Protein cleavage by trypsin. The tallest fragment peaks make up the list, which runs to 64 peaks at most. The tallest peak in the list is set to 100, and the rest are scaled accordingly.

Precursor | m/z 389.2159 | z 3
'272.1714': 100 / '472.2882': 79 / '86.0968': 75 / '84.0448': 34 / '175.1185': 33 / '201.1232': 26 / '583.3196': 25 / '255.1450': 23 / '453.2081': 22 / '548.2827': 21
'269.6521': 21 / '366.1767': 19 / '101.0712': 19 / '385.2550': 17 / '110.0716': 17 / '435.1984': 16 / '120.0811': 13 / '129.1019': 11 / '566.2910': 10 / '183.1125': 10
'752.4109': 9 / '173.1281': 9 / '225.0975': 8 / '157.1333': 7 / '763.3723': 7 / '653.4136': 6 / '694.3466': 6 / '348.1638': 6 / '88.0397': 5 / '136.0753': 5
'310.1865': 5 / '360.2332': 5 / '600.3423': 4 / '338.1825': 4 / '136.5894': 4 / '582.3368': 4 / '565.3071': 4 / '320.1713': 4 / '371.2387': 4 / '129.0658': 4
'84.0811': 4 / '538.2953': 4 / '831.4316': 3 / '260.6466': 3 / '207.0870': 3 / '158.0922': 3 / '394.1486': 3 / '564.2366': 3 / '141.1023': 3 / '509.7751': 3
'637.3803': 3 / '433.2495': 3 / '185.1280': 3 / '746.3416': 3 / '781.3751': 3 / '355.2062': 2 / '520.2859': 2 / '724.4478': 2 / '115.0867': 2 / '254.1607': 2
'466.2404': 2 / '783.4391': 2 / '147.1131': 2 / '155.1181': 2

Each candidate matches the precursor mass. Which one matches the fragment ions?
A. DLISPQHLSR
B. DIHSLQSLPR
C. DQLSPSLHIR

Candidate B. How many b and y ions match? 1 for A, 11 for B and 1 for C.

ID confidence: 99%
Fragment ions:
- 175.12: y(1)
- 272.17: y(2)
- 136.59: y(2)++
- 385.26: y(3)
- 472.29: y(4)
- 600.34: y(5)
- 366.18: b(3)
- 453.21: b(4)
- 566.29: b(5)
- 694.35: b(6)
- 781.38: b(7)
- 158.09: y(1)-NH3
- 254.16: y(2)-H2O
- 255.15: y(2)-NH3
- 582.34: y(5)-H2O
- 583.32: y(5)-NH3
- 783.44: y(7)-NH3
- 348.16: b(3)-H2O
- 435.20: b(4)-H2O
- 548.28: b(5)-H2O
- 763.37: b(7)-H2O
- 88.04: a(1)
- 201.12: a(2)
- 338.18: a(3)
- 538.30: a(5)
- 207.09: int(HS-H2O)
- 225.10: int(HS)
- 466.24: int(HSLQ)
- 84.04: imm(Q-NH3)
- 86.10: imm(L/I)
- 101.07: imm(Q)
- 110.07: imm(H)